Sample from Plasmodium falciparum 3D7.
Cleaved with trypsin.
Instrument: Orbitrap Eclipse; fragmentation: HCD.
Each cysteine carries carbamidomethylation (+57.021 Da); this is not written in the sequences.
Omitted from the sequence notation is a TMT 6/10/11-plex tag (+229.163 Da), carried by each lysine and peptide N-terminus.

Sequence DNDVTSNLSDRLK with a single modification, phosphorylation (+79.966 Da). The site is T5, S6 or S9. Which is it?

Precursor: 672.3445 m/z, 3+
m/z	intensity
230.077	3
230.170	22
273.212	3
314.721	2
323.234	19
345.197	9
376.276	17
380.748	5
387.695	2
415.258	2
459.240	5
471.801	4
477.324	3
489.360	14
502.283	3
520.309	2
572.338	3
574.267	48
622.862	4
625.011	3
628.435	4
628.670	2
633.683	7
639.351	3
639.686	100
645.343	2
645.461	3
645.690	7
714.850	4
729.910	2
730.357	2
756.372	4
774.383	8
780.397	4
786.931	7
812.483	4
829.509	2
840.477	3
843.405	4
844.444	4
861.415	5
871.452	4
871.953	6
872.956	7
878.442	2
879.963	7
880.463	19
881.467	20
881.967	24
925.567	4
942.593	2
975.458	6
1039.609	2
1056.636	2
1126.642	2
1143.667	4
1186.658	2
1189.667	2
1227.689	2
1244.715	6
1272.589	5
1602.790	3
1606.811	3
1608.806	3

The position is S9, as in DNDVTSNLS(+79.97)DRLK. b6 at 861.415 and b7 at 975.458 will fit S9 but will not fit S6. What is seen for b5 at 774.383, b6 at 861.415 and b7 at 975.458 fits S9 and does not fit T5.

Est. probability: 0.99
Interpreted peaks:
230.077: internal ND
230.170: cleaved tag
314.721: y3-NH3++
323.234: y3++
345.197: b1
376.276: y1
380.748: y4++
415.258: y5-H3PO4++
459.240: b2
471.801: y6-H3PO4++
489.360: y2
572.338: y8-H3PO4++
574.267: b3
622.862: y9-H3PO4++
628.435: y3-NH3
639.686: prec-H3PO4+++
645.461: y3
714.850: b11-H3PO4++
729.910: y11-H3PO4++
756.372: b5-H2O
774.383: b5
786.931: y12-H3PO4++
829.509: y5-H3PO4
843.405: b6-H2O
861.415: b6
942.593: y6-H3PO4
975.458: b7
1056.636: y7-H3PO4
1143.667: y8-H3PO4
1244.715: y9-H3PO4
1272.589: b10-H3PO4